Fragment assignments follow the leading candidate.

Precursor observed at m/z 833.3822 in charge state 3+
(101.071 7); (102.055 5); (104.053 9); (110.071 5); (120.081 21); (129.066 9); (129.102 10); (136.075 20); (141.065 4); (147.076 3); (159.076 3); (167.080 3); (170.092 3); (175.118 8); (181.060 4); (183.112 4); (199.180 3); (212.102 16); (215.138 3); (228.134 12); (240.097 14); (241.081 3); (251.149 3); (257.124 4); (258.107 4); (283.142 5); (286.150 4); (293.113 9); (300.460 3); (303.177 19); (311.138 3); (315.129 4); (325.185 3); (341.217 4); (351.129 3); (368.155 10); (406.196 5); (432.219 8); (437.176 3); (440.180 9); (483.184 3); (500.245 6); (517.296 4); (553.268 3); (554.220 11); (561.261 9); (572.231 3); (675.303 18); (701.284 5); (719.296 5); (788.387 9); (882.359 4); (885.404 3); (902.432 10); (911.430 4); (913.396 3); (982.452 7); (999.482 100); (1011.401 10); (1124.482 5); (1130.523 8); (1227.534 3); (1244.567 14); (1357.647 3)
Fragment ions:
101.071 → Q immonium
102.055 → a1
104.053 → M immonium
120.081 → F immonium
136.075 → Y immonium
175.118 → y1
212.102 → int(PN)
228.134 → int(LN)
240.097 → b2-H2O
241.081 → b2-NH3
257.124 → int(QQ)
258.107 → b2
283.142 → int(FY-CO)
286.150 → y2-NH3
293.113 → int(YE)
303.177 → y2
311.138 → int(FY)
315.129 → int(QN(+0.98)A)
325.185 → int(PNL)
341.217 → int(ILN)
368.155 → b3-H2O
406.196 → int(YEI)
432.219 → y3
440.180 → int(FYE)
483.184 → b4-H2O
500.245 → y8++
554.220 → b5-H2O
561.261 → y4
572.231 → b5
675.303 → y5
701.284 → b6-H2O
719.296 → b6
788.387 → y6
882.359 → b7
885.404 → y7-NH3
902.432 → y7
982.452 → y8-NH3
999.482 → y8
1011.401 → b8
1124.482 → b9
First choice: EQQN(+0.98)AFYEILNM(+15.99)PNLNEEQR via the M+1 peak
Probability: 85%
Modifications: deamidation on N4 and oxidation on M12
Molecular formula: C106H161N29O39S
Calculated mass: 2496.1227 Da
Share of listed intensity explained: 79%
Bond coverage: 14 of 19
Source protein: Immunoglobulin G-binding protein A (spa, P38507)
Observed mass: 2497.125 Da (M+1 peak)

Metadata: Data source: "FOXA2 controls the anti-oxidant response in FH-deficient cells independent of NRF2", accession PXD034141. The biological material was derived from Mus musculus. Conditions of this sample: strain: Fh1fl/fl cell line; material: cells; genotype: wild type (Fh1 floxed); time: 48 hours culture; extract: RIME immunoprecipitation, on-bead tryptic digest. Peptides were generated by digestion with trypsin. Precursors were fragmented using HCD; instrument: Q Exactive HF.